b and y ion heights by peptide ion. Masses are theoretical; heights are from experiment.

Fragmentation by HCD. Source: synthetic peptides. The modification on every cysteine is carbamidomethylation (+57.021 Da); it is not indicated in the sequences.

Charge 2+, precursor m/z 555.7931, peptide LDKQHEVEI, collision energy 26
	132.1019=90 <y1>
	229.1183=170 <b2>
	261.1445=130 <y2>
	311.6690=10 <b5^2>
	357.2133=10 <b3>
	360.2129=30 <y3>
	376.1903=160 <b6^2>
	425.7245=200 <b7^2>
	441.7376=210 <y7^2>
	485.2718=50 <b4>
	489.2555=20 <y4>
	490.2458=1000 <b8^2>
	499.2511=250 <y8^2>
	622.3307=160 <b5>
	626.3144=60 <y5>
	751.3734=210 <b6>
	754.3730=40 <y6>
	850.4418=410 <b7>
	882.4680=100 <y7>
	979.4843=140 <b8>
	997.4949=90 <y8>

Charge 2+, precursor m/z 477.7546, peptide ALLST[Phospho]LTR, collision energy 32
	175.1190=180 <y1>
	185.1284=1000 <b2>
	276.1666=260 <y2>
	298.2125=90 <b3>
	385.2445=20 <b4>
	385.6940=210 <y6^2>
	389.2507=300 <y3>
	442.2361=20 <y7^2>
	570.2647=60 <y4>
	657.2968=510 <y5>
	770.3808=780 <y6>
	883.4648=30 <y7>

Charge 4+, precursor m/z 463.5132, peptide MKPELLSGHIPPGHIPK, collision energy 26
	147.1128=30 <y1>
	244.1656=320 <y2>
	247.6579=40 <y4^2>
	260.1427=250 <b2>
	300.1647=10 <b5^2>
	324.6950=10 <y6^2>
	332.5310=40 <y9^3>
	351.5382=20 <y10^3>
	357.2496=40 <y3>
	373.2214=760 <y7^2>
	380.5489=40 <y11^3>
	418.2435=30 <y12^3>
	429.7634=30 <y8^2>
	486.2381=20 <b4>
	497.2629=80 <b9^2>
	498.9344=30 <b14^3>
	526.8036=20 <y10^2>
	531.3033=1000 <y15^3>
	551.3300=30 <y5>
	553.8050=50 <b10^2>
	570.3196=130 <y11^2>
	574.0016=50 <y16^3>
	599.3221=60 <b5>
	626.8617=100 <y12^2>
	648.3828=130 <y6>
	679.3685=30 <b13^2>
	683.4037=140 <y13^2>
	712.4062=10 <b6>
	745.4355=880 <y7>
	747.9250=90 <y14^2>
	856.4597=10 <b8>
	858.5196=40 <y8>

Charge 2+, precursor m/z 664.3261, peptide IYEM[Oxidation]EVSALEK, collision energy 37
	147.1128=320 <y1>
	276.1554=360 <y2>
	277.1547=480 <b2>
	389.2395=410 <y3>
	406.1973=120 <b3>
	460.2766=380 <y4>
	461.7311=60 <y8^2>
	526.2524=20 <y9^2>
	547.3086=1000 <y5>
	553.2327=20 <b4>
	607.7841=20 <y10^2>
	646.3770=470 <y6>
	682.2753=30 <b5>
	775.4196=500 <y7>
	922.4550=250 <y8>
	1051.4976=220 <y9>
	1052.4968=30 <b9>
	1214.5609=70 <y10>

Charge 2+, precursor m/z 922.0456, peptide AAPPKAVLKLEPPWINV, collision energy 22
	232.1292=10 <y2>
	345.2133=10 <y3>
	536.3191=20 <b6>
	628.3453=30 <y5>
	635.3875=30 <b7>
	725.3981=430 <y6>
	748.4716=20 <b8>
	749.9427=80 <b14^2>
	806.4847=300 <b15^2>
	851.0085=1000 <y15^2>
	854.4407=40 <y7>
	863.5062=140 <b16^2>
	876.5665=20 <b9>
	886.5271=20 <y16^2>
	967.5247=20 <y8>
	989.6506=40 <b10>
	1095.6198=30 <y9>
	1118.6932=290 <b11>
	1208.7037=30 <y10>
	1215.7460=10 <b12>
	1307.7722=10 <y11>
	1378.8093=30 <y12>
	1603.9570=10 <y14>

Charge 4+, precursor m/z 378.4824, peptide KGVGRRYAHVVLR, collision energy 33
	175.1190=180 <y1>
	243.6736=10 <y4^2>
	288.2030=160 <y2>
	312.2030=40 <y5^2>
	387.2714=290 <y3>
	409.5791=10 <y10^3>
	442.6020=60 <y11^3>
	461.6091=1000 <y12^3>
	486.3398=130 <y4>
	513.2912=50 <b9^2>
	613.8651=10 <y10^2>
	623.3987=20 <y5>

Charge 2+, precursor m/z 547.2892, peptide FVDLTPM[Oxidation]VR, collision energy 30
	175.1190=30 <y1>
	247.1441=250 <b2>
	259.6414=20 <y4^2>
	362.1711=280 <b3>
	518.2755=400 <y4>
	576.3028=20 <b5>
	619.3232=310 <y5>
	732.4073=230 <y6>
	847.4342=1000 <y7>
	946.5026=60 <y8>

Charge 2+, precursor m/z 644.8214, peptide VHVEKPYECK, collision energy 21
	147.1128=70 <y1>
	237.1346=910 <b2>
	307.1435=260 <y2>
	336.2030=390 <b3>
	465.2456=160 <b4>
	526.7577=90 <y8^2>
	571.7686=150 <b9^2>
	593.3406=230 <b5>
	595.2872=530 <y9^2>
	696.3021=310 <y5>
	824.3971=180 <y6>
	953.4397=420 <y7>
	982.4993=250 <b8>
	1052.5081=1000 <y8>

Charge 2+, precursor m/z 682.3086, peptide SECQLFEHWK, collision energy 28
	147.1128=150 <y1>
	217.0819=340 <b2>
	333.1921=430 <y2>
	377.1125=230 <b3>
	470.2510=360 <y3>
	494.2560=20 <y7^2>
	505.1711=190 <b4>
	574.2713=1000 <y8^2>
	599.2936=350 <y4>
	618.2552=160 <b5>
	638.7926=130 <y9^2>
	746.3621=840 <y5>
	765.3236=40 <b6>
	859.4461=620 <y6>
	894.3662=40 <b7>
	987.5047=330 <y7>
	1031.4250=180 <b8>
	1147.5353=510 <y8>
	1217.5044=90 <b9>

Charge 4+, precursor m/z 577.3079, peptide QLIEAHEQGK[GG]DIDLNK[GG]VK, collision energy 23
	147.1128=70 <y1>
	242.1499=90 <b2>
	246.1812=100 <y2>
	301.6847=10 <y4^2>
	355.2340=20 <b3>
	358.2267=60 <y5^2>
	411.2112=20 <b7^2>
	415.7402=20 <y6^2>
	472.2822=80 <y7^2>
	484.2766=20 <b4>
	488.3191=120 <y3>
	568.9565=20 <b14^3>
	584.6393=80 <y13^3>
	602.3621=260 <y4>
	608.3184=540 <y14^3>
	650.8646=20 <y9^2>
	651.3326=1000 <y15^3>
	679.3754=60 <y10^2>
	682.3337=70 <b11^2>
	689.0273=900 <y16^3>
	720.7063=20 <b17^3>
	726.7220=100 <y17^3>
	743.4046=30 <y11^2>
	807.9259=50 <y12^2>
	821.4152=20 <b7>
	830.4730=230 <y6>
	911.9739=20 <y14^2>
	943.5571=30 <y7>
	1058.5841=30 <y8>